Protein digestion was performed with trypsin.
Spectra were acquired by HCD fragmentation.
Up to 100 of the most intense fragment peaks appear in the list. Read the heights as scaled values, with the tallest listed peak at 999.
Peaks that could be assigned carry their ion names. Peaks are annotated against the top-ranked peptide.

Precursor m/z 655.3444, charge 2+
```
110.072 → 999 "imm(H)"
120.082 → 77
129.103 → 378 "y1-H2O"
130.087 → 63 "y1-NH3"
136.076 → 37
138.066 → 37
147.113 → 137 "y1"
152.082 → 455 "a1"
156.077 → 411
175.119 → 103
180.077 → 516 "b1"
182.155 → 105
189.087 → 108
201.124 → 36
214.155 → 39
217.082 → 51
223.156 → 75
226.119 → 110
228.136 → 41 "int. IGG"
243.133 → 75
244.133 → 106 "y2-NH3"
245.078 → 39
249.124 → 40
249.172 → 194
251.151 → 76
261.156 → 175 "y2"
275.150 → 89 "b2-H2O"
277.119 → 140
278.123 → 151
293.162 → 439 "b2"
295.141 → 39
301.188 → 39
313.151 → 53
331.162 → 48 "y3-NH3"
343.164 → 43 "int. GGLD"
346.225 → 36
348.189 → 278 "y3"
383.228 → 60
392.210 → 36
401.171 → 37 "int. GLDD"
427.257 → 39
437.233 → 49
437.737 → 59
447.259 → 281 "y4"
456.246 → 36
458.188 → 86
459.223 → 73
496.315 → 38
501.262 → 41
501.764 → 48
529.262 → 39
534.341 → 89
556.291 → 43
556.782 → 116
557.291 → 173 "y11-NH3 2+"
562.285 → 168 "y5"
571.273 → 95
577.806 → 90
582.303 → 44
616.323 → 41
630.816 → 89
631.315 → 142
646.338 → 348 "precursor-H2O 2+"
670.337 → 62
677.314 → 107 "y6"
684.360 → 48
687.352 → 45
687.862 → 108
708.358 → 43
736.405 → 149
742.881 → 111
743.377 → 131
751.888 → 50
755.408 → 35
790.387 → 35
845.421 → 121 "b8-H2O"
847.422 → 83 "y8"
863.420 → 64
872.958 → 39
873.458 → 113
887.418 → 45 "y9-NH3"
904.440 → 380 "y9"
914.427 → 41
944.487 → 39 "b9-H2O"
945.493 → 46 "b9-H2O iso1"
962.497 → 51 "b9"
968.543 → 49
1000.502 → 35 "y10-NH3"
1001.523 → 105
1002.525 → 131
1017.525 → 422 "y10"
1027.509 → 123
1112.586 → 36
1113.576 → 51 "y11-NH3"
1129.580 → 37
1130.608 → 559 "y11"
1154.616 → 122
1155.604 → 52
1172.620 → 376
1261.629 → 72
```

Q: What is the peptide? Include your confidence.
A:
* [Acetyl]-HLIGGLDDVSNK	0.99

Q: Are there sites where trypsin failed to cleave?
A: None were missed.

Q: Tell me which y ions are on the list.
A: y1, y2, y3, y4, y5, y6, y8, y9, y10 and y11.

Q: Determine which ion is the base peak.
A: The ion observed at m/z 110.072 is imm(H). It represents the immonium ion of histidine.